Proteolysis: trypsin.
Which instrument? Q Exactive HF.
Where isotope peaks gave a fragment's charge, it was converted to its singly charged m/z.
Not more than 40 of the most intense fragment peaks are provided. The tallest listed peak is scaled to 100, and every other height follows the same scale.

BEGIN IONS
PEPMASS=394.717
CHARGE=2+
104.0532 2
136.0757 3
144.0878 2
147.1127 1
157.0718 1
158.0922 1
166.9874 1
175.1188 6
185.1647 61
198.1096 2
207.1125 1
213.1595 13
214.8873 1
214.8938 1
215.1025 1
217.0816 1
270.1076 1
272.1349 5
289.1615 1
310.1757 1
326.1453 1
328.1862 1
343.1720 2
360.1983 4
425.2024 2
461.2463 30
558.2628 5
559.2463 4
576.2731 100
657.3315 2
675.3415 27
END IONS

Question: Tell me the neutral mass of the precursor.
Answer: 787.419 Da, calculated as (m/z − 1.00728) × 2.

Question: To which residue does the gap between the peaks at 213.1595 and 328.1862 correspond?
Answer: Gap: 115.0267 | Match: aspartate (D) | Residue mass: 115.0269

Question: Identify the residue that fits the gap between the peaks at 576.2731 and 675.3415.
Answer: The residue matching the gap of 99.0684 is valine (V), residue mass 99.0684.

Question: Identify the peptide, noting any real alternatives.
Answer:
* IVDTANR	secure

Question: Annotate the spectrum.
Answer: 158.0922 (y1-NH3), 175.1188 (y1), 185.1647 (a2), 213.1595 (b2), 215.1025 (internal VD), 217.0816 (internal DT), 272.1349 (y2-NH3), 289.1615 (y2), 310.1757 (b3-H2O), 328.1862 (b3), 343.1720 (y3-NH3), 360.1983 (y3), 461.2463 (y4), 558.2628 (y5-H2O), 559.2463 (y5-NH3), 576.2731 (y5), 657.3315 (y6-H2O), 675.3415 (y6)

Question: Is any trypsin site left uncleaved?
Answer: Count: 0.

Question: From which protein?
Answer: Small ribosomal subunit protein uS10 (rpsJ, P74226), residues 28 to 34.

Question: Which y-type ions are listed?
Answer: y1, y2, y3, y4, y5 and y6.

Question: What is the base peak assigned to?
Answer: Ion: y5. m/z: 576.2731. Corresponds to the last 5 residues (DTANR), charge 1+.